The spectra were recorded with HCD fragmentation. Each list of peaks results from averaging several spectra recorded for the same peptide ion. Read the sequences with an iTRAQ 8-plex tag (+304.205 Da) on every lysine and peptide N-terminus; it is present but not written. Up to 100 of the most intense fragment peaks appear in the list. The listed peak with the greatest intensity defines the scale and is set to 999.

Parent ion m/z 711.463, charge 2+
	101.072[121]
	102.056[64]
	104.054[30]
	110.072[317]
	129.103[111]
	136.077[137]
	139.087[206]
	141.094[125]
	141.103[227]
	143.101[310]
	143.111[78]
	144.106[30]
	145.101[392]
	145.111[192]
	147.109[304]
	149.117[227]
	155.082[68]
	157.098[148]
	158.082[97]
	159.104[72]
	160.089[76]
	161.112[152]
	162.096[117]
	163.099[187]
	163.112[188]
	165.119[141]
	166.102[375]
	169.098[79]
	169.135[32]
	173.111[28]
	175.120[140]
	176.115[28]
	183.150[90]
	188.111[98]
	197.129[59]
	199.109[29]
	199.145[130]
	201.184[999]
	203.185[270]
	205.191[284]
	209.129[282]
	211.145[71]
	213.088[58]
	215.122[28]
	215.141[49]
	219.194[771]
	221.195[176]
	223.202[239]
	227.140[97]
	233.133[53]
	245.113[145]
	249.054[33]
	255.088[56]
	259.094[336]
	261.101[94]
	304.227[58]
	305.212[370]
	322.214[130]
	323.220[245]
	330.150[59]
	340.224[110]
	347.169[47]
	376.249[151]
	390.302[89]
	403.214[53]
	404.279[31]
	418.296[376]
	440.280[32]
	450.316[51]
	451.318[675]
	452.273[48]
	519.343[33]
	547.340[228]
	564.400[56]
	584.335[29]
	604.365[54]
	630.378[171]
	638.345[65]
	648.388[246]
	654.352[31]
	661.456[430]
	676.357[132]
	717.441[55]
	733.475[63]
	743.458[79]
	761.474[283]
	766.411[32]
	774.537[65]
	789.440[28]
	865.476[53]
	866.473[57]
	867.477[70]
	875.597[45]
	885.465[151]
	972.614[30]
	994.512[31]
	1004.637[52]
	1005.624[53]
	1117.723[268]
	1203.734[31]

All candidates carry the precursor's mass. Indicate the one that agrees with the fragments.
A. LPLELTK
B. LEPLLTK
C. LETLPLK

The answer is C, LETLPLK. The b and y ion matches total 3 for A, 5 for B and 10 for C.

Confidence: almost certain, 99%
What each peak is: 451.318 y1, 564.400 y2, 661.456 y3, 774.537 y4, 875.597 y5, 1004.637 y6, 418.296 b1, 547.340 b2, 648.388 b3, 761.474 b4, 630.378 b3-H2O, 743.458 b4-H2O, 390.302 a1, 519.343 a2, 733.475 a4, 102.056 immonium E, 305.212 tag ion, 1005.624 y6 iso1